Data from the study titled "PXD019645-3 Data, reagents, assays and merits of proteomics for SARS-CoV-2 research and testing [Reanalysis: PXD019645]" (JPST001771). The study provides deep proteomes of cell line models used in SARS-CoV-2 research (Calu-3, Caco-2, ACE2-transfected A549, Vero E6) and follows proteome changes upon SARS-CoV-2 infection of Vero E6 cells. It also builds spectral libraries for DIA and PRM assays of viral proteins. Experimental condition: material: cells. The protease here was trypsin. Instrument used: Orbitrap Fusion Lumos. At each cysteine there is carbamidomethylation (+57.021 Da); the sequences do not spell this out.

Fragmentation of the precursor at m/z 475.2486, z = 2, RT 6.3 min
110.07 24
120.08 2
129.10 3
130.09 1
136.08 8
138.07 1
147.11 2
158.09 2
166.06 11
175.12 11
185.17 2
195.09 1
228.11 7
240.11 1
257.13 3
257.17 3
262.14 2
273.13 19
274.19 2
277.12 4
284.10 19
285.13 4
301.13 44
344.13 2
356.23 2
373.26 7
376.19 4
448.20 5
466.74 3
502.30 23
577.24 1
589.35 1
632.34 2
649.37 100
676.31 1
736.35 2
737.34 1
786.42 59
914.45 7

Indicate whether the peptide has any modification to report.
None to report.

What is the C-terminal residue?
R, arginine.

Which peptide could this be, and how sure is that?
YHFEVVR
Reliability: 99%

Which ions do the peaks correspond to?
- 110.07: immonium H
- 120.08: immonium F
- 136.08: immonium Y
- 158.09: y1-NH3
- 175.12: y1
- 273.13: a2
- 274.19: y2
- 277.12: int. FE
- 285.13: int. HF
- 301.13: b2
- 356.23: y3-NH3
- 373.26: y3
- 376.19: int. FEV
- 448.20: b3
- 466.74: precursor-NH3(2+)
- 502.30: y4
- 577.24: b4
- 632.34: y5-NH3
- 649.37: y5
- 676.31: b5
- 786.42: y6

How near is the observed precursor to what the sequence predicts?
Referenced to the computed m/z of 475.2482, the error is +0.9 ppm.

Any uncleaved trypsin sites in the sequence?
None present.